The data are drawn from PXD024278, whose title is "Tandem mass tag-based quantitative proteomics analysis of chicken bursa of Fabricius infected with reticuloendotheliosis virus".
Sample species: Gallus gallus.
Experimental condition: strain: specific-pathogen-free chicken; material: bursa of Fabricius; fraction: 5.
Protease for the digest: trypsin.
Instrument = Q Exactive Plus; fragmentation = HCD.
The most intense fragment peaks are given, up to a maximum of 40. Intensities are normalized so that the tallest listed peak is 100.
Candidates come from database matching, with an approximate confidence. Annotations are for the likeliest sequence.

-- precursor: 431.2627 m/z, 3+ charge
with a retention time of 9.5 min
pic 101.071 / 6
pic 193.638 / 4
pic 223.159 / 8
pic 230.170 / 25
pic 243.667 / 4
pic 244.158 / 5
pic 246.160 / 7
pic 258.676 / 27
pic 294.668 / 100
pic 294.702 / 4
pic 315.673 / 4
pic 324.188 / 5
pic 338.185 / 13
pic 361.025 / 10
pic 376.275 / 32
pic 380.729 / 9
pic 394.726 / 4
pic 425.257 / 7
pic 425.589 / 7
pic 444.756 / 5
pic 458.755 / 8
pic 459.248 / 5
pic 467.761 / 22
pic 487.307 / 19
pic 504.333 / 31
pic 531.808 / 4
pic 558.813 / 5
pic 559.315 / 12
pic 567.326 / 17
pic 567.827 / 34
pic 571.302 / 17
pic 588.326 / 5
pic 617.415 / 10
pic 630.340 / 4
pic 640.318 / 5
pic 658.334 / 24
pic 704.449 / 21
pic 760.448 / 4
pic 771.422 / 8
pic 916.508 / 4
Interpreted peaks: {"376.275": "y1 +K(tmt)", "504.333": "y2 +Q", "617.415": "y3 +L", "704.449": "y4 +S", "193.638": "b1(2+) +(tmt)-R", "588.326": "b3 +SD", "294.668": "b3(2+)", "338.185": "b4(2+) +S", "394.726": "b5(2+) +L", "916.508": "b6 +Q", "458.755": "b6(2+)", "487.307": "y2-NH3", "244.158": "y2-NH3(2+)", "444.756": "y6-H2O(2+)", "571.302": "b3-NH3", "658.334": "b4-NH3", "771.422": "b5-NH3", "425.257": "precursor-H2O(3+)", "425.589": "precursor-NH3(3+)", "101.071": "imm. Q", "230.170": "tag ion"}
Leading candidate: (tmt)-RSDSLQK(tmt)
Reliability: secure
Calculated monoisotopic mass: 1290.7661 Da
Intensity explained: 66%
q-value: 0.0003
Observed mass: 1290.766 Da
Stretches of unproven order: S2-D3